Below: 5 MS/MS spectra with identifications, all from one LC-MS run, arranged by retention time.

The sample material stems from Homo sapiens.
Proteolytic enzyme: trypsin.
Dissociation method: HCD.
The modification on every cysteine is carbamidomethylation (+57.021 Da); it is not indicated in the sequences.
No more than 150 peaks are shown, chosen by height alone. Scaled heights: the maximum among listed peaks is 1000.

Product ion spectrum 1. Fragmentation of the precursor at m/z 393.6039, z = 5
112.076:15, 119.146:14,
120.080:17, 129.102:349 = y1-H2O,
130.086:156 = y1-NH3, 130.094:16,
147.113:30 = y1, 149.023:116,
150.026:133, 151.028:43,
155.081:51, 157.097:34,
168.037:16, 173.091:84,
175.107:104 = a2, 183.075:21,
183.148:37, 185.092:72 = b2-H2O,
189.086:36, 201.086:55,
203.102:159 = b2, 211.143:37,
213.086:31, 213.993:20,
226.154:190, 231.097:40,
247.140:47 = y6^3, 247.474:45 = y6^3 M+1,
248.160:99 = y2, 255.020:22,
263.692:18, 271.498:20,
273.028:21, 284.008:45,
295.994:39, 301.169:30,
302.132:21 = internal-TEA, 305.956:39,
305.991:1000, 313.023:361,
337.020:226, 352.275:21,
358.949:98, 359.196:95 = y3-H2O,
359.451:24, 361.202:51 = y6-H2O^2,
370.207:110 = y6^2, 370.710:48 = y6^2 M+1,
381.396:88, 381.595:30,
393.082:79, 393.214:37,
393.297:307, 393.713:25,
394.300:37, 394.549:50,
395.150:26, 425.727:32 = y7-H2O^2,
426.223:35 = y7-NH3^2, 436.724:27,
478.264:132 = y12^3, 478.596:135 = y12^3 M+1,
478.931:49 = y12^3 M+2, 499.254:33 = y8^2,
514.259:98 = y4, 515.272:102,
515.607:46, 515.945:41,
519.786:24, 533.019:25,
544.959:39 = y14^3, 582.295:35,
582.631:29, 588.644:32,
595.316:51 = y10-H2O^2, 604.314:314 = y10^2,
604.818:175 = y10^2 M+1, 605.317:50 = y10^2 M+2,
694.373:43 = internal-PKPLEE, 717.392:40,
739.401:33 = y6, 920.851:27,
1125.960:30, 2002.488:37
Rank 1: TTEAEPKPLEEPKHETK
Confidence in the match: 99%

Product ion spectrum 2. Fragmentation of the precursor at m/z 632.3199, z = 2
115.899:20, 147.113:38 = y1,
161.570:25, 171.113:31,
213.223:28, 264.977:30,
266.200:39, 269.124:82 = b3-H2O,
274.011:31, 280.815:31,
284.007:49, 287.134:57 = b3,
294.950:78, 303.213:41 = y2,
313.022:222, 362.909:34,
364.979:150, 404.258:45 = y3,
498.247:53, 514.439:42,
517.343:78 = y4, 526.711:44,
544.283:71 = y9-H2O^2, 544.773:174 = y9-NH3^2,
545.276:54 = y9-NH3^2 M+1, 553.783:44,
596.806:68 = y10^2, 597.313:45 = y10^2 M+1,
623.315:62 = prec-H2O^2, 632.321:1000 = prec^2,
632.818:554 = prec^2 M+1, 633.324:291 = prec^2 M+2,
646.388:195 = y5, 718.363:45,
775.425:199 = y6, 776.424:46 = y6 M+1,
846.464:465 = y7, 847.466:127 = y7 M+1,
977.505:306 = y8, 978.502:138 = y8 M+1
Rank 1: ASQMAEEITRK
Confidence in the match: 99%

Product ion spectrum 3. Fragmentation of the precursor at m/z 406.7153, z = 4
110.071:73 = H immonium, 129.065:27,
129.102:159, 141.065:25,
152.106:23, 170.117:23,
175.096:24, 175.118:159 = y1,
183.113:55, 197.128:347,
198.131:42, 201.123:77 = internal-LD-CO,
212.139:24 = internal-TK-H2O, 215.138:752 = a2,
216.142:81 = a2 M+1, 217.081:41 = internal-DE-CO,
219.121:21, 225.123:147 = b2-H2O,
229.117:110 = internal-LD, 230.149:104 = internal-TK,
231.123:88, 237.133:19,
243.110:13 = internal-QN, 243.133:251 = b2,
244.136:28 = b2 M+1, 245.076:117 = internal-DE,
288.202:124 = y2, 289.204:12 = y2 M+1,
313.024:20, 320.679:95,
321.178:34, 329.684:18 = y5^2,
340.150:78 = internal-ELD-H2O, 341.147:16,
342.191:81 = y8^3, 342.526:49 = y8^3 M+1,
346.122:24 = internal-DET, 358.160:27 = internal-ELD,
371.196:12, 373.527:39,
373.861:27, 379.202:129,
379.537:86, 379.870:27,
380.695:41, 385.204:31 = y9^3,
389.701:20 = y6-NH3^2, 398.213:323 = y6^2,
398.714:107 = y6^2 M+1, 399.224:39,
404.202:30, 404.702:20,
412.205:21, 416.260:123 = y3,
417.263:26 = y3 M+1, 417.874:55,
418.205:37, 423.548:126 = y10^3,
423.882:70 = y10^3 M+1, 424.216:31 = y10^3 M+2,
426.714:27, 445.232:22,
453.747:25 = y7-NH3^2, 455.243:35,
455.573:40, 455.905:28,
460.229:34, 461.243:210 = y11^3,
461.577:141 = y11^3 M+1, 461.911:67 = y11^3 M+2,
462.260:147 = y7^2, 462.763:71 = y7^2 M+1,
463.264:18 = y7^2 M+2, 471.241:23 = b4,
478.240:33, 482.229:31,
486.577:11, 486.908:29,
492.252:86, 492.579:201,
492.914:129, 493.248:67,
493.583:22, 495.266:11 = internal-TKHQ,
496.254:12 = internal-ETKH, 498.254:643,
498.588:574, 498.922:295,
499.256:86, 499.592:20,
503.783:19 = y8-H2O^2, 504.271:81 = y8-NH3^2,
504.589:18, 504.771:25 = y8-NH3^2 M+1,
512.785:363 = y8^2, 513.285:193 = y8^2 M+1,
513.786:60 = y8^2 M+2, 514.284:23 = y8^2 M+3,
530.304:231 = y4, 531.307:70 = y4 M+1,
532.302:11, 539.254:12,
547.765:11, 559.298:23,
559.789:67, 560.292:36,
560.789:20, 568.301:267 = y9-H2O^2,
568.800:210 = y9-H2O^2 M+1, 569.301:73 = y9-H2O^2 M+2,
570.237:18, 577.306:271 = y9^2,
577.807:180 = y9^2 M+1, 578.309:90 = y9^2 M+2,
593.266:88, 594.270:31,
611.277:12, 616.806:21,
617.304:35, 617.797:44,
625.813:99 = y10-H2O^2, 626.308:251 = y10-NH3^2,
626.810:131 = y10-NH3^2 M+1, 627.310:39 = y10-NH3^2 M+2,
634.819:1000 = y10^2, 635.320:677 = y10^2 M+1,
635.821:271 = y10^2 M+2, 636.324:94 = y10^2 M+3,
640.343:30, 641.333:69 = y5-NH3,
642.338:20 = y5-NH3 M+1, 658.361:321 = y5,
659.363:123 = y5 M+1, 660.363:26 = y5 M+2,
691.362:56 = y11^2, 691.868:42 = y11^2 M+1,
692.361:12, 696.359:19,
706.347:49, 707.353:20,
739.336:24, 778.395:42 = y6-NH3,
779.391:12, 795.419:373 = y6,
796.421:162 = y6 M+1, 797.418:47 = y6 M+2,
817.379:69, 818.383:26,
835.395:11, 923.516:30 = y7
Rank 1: LELDETKHQNQLR
Confidence in the match: 99%

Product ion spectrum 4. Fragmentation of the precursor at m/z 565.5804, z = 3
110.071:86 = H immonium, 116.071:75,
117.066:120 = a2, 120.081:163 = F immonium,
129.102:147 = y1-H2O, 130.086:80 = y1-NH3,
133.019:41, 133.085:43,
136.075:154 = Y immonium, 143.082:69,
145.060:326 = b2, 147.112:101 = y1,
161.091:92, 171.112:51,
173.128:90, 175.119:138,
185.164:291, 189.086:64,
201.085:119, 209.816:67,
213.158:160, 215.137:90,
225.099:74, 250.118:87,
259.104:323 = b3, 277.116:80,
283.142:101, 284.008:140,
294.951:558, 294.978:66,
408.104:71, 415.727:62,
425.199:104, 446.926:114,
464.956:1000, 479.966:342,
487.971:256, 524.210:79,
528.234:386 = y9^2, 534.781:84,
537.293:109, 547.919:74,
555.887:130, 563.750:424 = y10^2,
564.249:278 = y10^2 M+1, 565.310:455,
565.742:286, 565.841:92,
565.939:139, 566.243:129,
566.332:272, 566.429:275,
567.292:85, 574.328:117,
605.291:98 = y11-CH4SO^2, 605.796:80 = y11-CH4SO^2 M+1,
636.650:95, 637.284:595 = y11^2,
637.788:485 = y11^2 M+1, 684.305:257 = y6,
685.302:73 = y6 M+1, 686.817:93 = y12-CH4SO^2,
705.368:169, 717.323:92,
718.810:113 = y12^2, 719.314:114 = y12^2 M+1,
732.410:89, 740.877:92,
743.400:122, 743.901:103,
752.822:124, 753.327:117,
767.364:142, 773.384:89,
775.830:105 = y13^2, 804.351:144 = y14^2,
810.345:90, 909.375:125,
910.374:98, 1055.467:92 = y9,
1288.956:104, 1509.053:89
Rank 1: SGNYFASHFFM[+15.9949]GGEK
Confidence in the match: 99%

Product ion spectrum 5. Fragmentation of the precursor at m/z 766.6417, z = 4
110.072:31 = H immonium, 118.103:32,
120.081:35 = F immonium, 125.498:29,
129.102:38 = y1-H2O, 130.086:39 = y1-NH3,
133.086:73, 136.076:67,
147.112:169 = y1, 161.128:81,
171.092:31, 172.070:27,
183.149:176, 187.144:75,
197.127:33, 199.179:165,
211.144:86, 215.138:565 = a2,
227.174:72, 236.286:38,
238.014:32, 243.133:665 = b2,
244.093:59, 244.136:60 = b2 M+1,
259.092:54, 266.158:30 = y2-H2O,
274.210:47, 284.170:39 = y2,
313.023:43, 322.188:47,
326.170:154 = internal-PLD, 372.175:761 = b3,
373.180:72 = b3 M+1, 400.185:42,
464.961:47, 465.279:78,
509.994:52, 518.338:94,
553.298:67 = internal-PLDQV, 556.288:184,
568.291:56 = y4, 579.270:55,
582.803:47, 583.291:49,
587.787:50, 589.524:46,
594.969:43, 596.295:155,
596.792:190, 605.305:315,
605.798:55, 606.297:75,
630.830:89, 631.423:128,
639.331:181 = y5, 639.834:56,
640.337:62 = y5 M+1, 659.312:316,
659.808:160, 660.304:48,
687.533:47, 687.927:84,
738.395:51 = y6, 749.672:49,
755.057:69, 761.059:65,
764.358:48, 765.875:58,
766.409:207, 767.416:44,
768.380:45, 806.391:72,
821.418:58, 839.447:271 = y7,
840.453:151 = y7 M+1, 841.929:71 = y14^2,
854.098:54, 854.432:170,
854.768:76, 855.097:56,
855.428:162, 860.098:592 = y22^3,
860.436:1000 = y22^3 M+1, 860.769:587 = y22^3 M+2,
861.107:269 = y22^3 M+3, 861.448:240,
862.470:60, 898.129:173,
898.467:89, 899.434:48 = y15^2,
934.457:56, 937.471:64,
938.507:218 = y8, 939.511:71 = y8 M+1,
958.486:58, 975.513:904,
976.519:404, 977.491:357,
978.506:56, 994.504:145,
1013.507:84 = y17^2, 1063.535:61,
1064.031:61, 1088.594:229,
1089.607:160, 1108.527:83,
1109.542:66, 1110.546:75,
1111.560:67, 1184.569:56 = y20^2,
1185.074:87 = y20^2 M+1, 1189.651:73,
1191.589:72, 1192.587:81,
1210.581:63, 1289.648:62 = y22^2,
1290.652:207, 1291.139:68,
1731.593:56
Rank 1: IEEIPLDQVDIDKENEMLVTVAHFHK at M+1
Confidence in the match: 90%